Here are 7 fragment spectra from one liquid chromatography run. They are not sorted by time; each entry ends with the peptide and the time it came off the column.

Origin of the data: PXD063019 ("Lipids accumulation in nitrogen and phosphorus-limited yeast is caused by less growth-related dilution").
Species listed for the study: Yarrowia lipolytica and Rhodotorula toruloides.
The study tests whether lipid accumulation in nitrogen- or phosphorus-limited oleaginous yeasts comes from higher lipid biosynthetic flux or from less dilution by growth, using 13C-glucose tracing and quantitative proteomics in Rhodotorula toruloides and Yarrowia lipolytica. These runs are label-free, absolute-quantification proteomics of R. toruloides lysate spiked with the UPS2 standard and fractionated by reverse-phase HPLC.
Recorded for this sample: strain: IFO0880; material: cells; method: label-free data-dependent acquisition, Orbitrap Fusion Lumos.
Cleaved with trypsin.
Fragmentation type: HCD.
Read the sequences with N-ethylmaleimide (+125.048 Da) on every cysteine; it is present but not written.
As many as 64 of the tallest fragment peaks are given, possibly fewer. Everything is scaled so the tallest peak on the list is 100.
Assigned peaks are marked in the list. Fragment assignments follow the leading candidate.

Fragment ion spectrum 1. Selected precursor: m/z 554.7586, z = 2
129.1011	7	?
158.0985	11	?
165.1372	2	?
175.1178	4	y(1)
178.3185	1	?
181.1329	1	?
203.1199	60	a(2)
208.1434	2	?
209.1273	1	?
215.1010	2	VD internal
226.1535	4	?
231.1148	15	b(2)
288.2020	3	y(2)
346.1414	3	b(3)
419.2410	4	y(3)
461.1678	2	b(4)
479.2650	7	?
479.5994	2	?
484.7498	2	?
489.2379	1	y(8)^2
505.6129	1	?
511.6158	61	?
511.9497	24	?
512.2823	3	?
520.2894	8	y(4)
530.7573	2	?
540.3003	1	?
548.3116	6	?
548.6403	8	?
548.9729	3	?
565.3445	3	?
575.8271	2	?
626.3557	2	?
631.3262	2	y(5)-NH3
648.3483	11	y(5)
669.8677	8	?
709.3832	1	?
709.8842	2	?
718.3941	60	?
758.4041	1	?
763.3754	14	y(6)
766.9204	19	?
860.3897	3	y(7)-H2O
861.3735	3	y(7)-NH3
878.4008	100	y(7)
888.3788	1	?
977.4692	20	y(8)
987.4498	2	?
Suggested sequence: MVDDQTMLR
Match confidence: almost certain
RT (min): 39.5

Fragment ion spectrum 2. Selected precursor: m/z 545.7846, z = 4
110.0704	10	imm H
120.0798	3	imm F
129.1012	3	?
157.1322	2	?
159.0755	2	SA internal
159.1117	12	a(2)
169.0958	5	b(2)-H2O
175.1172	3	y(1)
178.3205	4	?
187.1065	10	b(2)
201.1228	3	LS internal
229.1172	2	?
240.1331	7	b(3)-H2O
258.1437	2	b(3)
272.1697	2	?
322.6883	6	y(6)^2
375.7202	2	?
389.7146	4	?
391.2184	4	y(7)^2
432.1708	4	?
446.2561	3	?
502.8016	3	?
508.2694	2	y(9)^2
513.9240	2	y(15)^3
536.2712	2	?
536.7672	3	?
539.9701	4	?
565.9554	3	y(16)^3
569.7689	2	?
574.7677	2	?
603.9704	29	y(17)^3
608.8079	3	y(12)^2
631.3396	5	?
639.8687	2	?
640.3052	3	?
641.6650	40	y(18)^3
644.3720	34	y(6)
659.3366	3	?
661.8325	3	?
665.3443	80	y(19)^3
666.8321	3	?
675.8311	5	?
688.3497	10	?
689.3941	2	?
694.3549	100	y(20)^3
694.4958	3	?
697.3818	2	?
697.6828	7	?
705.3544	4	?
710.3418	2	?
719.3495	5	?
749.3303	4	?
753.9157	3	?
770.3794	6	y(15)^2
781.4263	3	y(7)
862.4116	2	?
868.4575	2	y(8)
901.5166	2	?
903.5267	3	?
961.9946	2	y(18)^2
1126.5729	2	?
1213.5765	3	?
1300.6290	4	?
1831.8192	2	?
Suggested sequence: VSALNRPPEGGSFSHPALSTR
Match confidence: almost certain
RT (min): 41.8

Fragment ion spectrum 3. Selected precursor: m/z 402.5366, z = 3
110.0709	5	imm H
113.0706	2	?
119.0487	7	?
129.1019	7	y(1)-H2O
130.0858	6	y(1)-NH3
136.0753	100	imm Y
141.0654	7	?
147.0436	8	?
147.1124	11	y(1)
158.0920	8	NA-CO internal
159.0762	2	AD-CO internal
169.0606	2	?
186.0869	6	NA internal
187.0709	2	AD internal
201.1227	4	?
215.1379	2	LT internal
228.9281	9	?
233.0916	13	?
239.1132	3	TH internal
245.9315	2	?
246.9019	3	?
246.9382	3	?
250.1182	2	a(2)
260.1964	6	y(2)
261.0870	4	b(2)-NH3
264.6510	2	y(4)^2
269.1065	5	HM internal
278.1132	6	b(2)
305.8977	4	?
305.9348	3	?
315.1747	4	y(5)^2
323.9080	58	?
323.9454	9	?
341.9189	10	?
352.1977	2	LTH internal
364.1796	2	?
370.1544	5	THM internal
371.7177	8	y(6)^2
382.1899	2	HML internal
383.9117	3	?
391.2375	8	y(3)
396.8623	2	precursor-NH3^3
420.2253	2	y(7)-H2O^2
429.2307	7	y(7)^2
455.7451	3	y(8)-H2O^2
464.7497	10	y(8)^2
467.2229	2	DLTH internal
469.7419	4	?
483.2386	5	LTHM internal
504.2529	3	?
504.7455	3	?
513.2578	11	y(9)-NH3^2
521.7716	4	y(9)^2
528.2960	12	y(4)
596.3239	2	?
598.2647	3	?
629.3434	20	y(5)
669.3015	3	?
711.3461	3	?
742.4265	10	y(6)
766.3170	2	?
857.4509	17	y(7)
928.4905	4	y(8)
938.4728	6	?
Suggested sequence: YNADLTHMLK
Match confidence: almost certain
RT (min): 50.1

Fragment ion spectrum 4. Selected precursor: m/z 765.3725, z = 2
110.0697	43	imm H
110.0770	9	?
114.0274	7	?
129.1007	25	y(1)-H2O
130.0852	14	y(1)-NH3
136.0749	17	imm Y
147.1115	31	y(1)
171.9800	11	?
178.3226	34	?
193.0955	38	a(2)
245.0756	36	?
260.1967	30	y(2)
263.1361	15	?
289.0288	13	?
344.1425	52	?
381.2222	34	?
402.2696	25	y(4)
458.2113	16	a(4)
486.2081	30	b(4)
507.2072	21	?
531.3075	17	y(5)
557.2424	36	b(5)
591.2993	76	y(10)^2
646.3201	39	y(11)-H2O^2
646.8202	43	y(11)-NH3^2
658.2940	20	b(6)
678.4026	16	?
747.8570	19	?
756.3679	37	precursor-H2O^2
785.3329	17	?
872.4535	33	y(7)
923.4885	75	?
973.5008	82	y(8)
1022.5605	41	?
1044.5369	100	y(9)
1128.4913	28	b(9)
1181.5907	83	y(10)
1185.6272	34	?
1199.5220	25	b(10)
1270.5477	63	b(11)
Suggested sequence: GYQHATCLEAALK
Match confidence: almost certain
RT (min): 50.4

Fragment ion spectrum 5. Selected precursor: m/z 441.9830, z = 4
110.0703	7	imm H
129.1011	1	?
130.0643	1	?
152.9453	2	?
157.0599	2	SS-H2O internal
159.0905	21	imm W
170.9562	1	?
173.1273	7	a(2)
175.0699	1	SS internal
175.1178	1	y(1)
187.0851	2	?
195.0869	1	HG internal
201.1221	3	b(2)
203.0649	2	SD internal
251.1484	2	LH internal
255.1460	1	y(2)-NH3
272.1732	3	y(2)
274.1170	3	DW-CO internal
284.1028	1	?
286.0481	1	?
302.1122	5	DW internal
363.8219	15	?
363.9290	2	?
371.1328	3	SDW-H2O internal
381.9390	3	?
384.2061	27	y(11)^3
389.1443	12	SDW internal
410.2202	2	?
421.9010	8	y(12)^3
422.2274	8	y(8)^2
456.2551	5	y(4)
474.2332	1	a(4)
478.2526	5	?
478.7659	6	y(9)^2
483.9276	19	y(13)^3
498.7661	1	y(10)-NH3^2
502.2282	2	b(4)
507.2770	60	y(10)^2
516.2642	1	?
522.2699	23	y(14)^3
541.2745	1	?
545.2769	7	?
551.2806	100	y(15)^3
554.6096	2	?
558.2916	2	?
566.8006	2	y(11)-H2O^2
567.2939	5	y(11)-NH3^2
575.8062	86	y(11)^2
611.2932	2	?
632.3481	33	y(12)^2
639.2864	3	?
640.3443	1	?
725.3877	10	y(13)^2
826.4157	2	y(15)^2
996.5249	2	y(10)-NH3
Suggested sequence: ISDWLHGLGSSRPSPR
Match confidence: almost certain
RT (min): 51.4

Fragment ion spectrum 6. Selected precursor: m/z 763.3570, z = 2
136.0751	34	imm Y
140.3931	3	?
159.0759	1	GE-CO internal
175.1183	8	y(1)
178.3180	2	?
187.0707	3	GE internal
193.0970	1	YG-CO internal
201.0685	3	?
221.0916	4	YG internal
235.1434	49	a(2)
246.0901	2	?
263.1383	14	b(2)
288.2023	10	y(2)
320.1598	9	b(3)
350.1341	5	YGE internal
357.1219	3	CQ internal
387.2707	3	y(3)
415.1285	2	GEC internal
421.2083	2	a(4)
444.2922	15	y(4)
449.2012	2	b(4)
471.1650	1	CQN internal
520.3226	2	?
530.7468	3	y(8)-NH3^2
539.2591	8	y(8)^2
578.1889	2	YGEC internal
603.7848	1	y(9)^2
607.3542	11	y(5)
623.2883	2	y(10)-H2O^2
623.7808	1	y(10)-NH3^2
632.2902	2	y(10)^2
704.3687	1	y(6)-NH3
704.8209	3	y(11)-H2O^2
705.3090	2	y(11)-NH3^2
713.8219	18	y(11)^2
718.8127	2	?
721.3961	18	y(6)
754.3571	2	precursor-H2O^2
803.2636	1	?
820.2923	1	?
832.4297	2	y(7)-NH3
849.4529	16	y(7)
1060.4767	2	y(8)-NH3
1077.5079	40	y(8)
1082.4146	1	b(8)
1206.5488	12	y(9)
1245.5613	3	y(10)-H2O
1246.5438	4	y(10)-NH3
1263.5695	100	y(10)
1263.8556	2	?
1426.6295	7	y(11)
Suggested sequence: VYGECQNYGVLR
Match confidence: almost certain
RT (min): 54.1

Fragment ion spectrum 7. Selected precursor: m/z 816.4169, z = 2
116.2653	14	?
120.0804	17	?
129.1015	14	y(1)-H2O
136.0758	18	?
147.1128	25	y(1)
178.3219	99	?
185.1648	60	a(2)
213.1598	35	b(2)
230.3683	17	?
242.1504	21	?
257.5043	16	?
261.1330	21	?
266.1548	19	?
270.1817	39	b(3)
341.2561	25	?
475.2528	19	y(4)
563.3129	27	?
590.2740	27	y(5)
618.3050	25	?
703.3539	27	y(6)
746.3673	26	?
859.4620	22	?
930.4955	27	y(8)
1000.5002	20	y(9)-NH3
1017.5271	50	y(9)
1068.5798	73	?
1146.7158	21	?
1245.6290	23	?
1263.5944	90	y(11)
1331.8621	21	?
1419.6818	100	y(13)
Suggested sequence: VIGVDMSNIIDEAQK
Match confidence: almost certain
RT (min): 73.5